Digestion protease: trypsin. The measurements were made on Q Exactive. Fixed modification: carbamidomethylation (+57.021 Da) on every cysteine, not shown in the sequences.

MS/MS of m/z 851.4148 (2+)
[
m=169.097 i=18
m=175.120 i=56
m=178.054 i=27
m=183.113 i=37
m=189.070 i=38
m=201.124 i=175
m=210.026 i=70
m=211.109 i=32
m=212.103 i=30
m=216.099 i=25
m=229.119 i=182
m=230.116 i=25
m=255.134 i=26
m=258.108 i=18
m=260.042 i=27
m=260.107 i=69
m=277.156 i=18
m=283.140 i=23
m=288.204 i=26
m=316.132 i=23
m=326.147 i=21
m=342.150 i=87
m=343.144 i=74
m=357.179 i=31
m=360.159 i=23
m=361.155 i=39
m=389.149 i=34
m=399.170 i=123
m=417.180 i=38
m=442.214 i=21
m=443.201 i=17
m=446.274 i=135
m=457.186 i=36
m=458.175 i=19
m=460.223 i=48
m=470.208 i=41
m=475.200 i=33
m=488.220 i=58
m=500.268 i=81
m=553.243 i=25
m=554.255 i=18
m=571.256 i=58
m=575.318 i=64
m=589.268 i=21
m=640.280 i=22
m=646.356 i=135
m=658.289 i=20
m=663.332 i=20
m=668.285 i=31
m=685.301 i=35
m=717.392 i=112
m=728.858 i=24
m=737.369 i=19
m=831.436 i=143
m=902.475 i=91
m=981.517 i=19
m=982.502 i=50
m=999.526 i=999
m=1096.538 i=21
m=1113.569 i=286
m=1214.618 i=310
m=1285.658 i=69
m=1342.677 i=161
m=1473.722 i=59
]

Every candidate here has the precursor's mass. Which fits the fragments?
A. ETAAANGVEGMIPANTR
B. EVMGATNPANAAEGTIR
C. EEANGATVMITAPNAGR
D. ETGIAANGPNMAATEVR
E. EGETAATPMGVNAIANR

B, namely EVMGATNPANAAEGTIR. In terms of matched b and y ions, the counts are 1 for A, 21 for B, 1 for C, 3 for D and 3 for E.

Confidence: 99%
Ions assigned:
internal PA: 169.097
y1: 175.120
internal MG: 189.070
a2: 201.124
b2-H2O: 211.109
internal NP: 212.103
internal TN: 216.099
b2: 229.119
internal GAT: 230.116
internal AEG: 258.108
internal MGA: 260.107
internal NPA: 283.140
y2: 288.204
b3-H2O: 342.150
b3: 360.159
internal MGAT: 361.155
b4-H2O: 399.170
b4: 417.180
y4: 446.274
a5: 460.223
b5-H2O: 470.208
b5: 488.220
y10++: 500.268
b6-H2O: 571.256
y5: 575.318
b6: 589.268
y6: 646.356
y14-NH3++: 663.332
b7-H2O: 685.301
y7: 717.392
y15++: 737.369
y8: 831.436
y9: 902.475
y10-H2O: 981.517
y10-NH3: 982.502
y10: 999.526
y11-NH3: 1096.538
y11: 1113.569
y12: 1214.618
y13: 1285.658
y14: 1342.677
y15: 1473.722